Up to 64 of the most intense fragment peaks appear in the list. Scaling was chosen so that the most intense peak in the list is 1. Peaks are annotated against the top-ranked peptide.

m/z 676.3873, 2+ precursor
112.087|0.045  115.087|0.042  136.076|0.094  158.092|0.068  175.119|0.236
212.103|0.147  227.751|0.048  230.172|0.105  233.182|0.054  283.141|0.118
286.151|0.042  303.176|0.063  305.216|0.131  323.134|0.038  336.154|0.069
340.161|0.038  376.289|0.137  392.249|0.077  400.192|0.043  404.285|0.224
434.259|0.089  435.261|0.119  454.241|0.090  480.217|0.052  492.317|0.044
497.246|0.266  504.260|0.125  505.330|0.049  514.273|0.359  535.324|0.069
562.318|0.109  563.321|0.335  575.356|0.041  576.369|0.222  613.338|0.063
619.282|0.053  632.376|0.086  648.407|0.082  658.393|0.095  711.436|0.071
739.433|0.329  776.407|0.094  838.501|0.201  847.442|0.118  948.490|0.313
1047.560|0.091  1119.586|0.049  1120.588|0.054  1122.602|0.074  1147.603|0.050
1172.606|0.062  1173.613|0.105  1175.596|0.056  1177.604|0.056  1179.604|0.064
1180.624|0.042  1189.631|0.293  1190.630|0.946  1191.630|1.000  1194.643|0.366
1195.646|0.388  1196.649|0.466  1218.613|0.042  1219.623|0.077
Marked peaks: 112.087 = imm(R-17), 136.076 = imm(Y), 158.092 = y1-17, 175.119 = y1, 283.141 = int(PNA), 286.151 = y3-17, 303.176 = y3, 305.216 = tag ion, 336.154 = int(TAY), 340.161 = int(PNAG), 376.289 = a1, 400.192 = y4-17, 404.285 = b1, 497.246 = y5-17, 505.330 = b2, 514.273 = y5, 576.369 = b3, 613.338 = y6, 711.436 = a4, 739.433 = b4, 776.407 = y7, 838.501 = b5, 847.442 = y8, 948.490 = y9
Best hit: [TMTpro]-VTAYVPNAGR
Confidence: near certain
Modified residues: a TMTpro tag on the N-terminus | Molecular formula: C54[13C]7H99N15[15N]2O17 | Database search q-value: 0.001 | Protein match: DNA repair nuclease/redox regulator APEX1 (APEX1, P27695) | Position in protein: 168-177 | Organism: Homo sapiens | Observed mass: 1350.760 Da | Stretches of unproven order: P6-N7, A8-G9

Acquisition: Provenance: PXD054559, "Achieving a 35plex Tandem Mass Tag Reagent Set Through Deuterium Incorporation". Sample from Homo sapiens. Cleaved with trypsin. Fragmentation was done with HCD.